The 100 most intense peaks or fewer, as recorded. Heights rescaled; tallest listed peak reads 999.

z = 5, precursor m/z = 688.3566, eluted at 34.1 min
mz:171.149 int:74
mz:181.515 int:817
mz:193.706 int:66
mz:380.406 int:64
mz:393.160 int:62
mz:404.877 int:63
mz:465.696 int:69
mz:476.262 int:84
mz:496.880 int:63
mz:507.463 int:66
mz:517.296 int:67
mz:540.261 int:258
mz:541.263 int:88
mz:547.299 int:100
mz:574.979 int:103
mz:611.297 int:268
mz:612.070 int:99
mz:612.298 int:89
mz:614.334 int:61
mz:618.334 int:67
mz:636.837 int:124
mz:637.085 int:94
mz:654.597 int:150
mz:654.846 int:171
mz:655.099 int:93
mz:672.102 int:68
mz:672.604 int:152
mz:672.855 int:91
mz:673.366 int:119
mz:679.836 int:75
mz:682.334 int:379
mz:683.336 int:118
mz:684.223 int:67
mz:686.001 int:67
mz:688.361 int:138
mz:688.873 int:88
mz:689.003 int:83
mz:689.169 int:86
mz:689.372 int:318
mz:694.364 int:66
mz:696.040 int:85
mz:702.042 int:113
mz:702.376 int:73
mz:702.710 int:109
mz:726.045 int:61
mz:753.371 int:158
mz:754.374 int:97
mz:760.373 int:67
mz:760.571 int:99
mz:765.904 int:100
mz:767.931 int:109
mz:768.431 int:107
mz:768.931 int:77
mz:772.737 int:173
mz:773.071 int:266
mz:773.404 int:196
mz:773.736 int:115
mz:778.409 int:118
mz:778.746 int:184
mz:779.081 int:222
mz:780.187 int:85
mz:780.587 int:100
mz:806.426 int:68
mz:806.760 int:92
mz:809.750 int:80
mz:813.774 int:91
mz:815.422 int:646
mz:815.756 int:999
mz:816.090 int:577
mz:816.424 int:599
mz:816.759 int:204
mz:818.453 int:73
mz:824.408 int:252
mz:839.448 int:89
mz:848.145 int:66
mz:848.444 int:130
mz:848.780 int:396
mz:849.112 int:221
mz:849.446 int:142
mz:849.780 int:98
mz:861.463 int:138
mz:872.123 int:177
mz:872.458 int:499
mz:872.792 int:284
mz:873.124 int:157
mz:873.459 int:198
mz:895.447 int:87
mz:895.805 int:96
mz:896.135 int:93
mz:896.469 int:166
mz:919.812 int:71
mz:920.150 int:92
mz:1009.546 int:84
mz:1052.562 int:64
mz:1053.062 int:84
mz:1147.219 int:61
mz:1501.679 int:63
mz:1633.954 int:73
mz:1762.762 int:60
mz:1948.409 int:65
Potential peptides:
1) GLMLQLVRPRPGTDTPHFSPDQVAAAAAFM[+15.9949]AR (strong)
Calculated mass: 3436.7496 Da | Explained intensity: 55% | Bond coverage: 11 of 31 | Protein: Central apparatus associated protein C1a-32 (CHLRE_09g389282v5, Q45QX5) | Location: 100-131 | Observed mass: 3436.747 Da | Stretches of unproven order: G1-D14, P16-S19, P20-D21, F29-R32
Labelled peaks: 540.261 = y4, 611.297 = y5, 682.334 = y6, 753.371 = y7, 824.408 = y8, 895.447 = y9, 767.931 = b14++, 818.453 = b15++, 1052.562 = b19++, 702.042 = b19+++, 772.737 = b21+++, 815.422 = b22+++, 848.444 = b23+++, 872.123 = b24+++, 895.805 = b25+++, 476.262 = y4-CH4SO, 547.299 = y5-CH4SO, 618.334 = y6-CH4SO, 689.372 = y7-CH4SO, 688.361 = parent^5, 541.263 = y4 13C, 612.298 = y5 13C, 683.336 = y6 13C, 702.376 = b19+++ 13C, 702.710 = b19+++ 13C2, 754.374 = y7 13C, 768.431 = b14++ 13C, 768.931 = b14++ 13C2, 773.071 = b21+++ 13C, 773.404 = b21+++ 13C2, 773.736 = b21+++ 13C3, 815.756 = b22+++ 13C, 816.090 = b22+++ 13C2, 816.424 = b22+++ 13C3, 872.458 = b24+++ 13C, 872.792 = b24+++ 13C2, 873.124 = b24+++ 13C3, 896.135 = b25+++ 13C, 896.469 = b25+++ 13C2, 1053.062 = b19++ 13C

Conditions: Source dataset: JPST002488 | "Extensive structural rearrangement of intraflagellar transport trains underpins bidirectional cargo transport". In terms of species, the sample is from Chlamydomonas reinhardtii. Recorded for this sample: strain: CC-4422 (dhc1b-3, mt+); genotype: dhc1b-3 temperature-sensitive dynein-2 heavy chain mutant; material: cilia; treatment: 34 °C for 10 hours, in situ DSSO cross-linking; medium: Tris-acetate-phosphate (TAP); extract: DSSO cross-linked peptides, size exclusion chromatography fraction; fraction: SEC B2. Proteolysis: trypsin. Tandem mass spectra were obtained on Orbitrap Eclipse.